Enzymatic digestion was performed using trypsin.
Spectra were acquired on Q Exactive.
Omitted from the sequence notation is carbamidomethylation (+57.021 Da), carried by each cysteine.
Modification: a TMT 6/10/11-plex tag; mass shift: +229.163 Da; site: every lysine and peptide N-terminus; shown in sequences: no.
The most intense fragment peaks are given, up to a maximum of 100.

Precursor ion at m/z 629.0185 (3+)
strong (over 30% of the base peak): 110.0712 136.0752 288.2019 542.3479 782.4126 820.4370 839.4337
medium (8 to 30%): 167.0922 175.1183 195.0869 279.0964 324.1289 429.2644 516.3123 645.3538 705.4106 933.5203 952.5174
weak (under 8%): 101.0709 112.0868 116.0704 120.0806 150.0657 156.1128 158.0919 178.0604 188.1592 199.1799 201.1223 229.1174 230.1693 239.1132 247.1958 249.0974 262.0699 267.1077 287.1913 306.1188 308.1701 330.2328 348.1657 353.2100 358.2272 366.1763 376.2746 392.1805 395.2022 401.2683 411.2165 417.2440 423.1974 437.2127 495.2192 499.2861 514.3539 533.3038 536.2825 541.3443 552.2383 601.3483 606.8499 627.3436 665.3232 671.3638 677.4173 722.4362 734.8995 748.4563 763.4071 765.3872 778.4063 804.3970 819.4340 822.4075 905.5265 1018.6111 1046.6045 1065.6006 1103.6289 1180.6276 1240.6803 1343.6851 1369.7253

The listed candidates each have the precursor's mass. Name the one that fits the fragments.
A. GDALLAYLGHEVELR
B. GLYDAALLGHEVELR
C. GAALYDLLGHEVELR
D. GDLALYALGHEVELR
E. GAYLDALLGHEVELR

C
Counting the matched b and y ions gives 15 for A, 18 for B, 24 for C, 15 for D and 19 for E.

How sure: 99%
Peak identities: 820.4370: b6; 839.4337: y7; 542.3479: b4; 136.0752: imm Y; 110.0712: imm H; 782.4126: y6; 288.2019: y2; 429.2644: b3; 645.3538: y5; 175.1183: y1; 933.5203: b7; 952.5174: y8; 516.3123: y4; 279.0964: internal YD; 195.0869: internal GH; 324.1289: internal GHE; 705.4106: b5; 167.0922: internal GH-CO; 358.2272: b2; 1103.6289: b9; 1369.7253: b11; 267.1077: internal HE; 1046.6045: b8; 230.1693: whole tag; 514.3539: a4; 158.0919: y1-NH3; 417.2440: y3; 1065.6006: y9; 1180.6276: y10; 423.1974: internal GHEV; 401.2683: a3; 201.1223: internal DL-CO; 392.1805: internal LYD; 112.0868: imm R-NH3; 905.5265: a7; 308.1701: internal LGH; 533.3038: y9++; 822.4075: y7-NH3; 287.1913: b1; 229.1174: internal DL; 495.2192: internal HEVE; 1240.6803: b10; 627.3436: y5-H2O; 677.4173: a5; 734.8995: b12++; 239.1132: internal HE-CO; 330.2328: a2; 437.2127: internal LGHE; 1343.6851: y11; 249.0974: internal HE-H2O; 348.1657: internal HEV-H2O; 411.2165: y7-H2O++; 765.3872: y6-NH3; 306.1188: internal GHE-H2O; 366.1763: internal HEV; 1018.6111: a8; 499.2861: y4-NH3